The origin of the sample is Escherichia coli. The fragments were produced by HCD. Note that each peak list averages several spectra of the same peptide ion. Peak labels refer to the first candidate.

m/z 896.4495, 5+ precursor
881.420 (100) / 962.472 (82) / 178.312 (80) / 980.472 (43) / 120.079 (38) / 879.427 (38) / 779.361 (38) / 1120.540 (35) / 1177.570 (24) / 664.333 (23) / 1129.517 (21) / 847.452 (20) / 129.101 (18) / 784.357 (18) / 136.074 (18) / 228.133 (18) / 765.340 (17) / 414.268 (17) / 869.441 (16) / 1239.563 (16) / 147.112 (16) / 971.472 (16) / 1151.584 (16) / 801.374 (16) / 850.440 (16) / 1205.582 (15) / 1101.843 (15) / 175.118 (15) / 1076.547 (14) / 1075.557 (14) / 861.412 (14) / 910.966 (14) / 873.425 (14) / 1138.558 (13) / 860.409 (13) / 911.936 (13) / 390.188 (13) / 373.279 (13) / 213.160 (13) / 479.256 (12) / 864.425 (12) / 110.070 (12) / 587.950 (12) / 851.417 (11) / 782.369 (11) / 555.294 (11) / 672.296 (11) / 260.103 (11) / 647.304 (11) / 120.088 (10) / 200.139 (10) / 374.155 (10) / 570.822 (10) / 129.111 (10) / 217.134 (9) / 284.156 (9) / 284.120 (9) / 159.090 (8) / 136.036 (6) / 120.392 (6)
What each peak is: 147.112 [y1] | 373.279 [y3] | 847.452 [y7] | 962.472 [y8] | 1075.557 [y9] | 664.333 [b6] | 779.361 [b7] | 390.188 [b7++] | 1120.540 [b10] | 1177.570 [b11] | 129.101 [y1-H2O] | 647.304 [b6-NH3] | 860.409 [b8-H2O] | 861.412 [b8-NH3] | 110.070 [Imm-H] | 120.079 [Imm-F] | 1076.547 [y9 isotope]
Call: LGEHNIDVLEGNEQFIN[Deamidated]AAKIITHPNFN[Deamidated]GNTLDN[Deamidated]DIMLIK
Reliability: 0.25
Alternative assignments: LGEHNIDVLEGN[Deamidated]EQFINAAKIITHPNFN[Deamidated]GNTLDN[Deamidated]DIMLIK, probability 0.15; LGEHNIDVLEGNEQFINAAKIITHPN[Deamidated]FN[Deamidated]GNTLDN[Deamidated]DIMLIK, probability 0.15; LGEHNIDVLEGNEQFINAAKIITHPNFN[Deamidated]GN[Deamidated]TLDN[Deamidated]DIMLIK, probability 0.10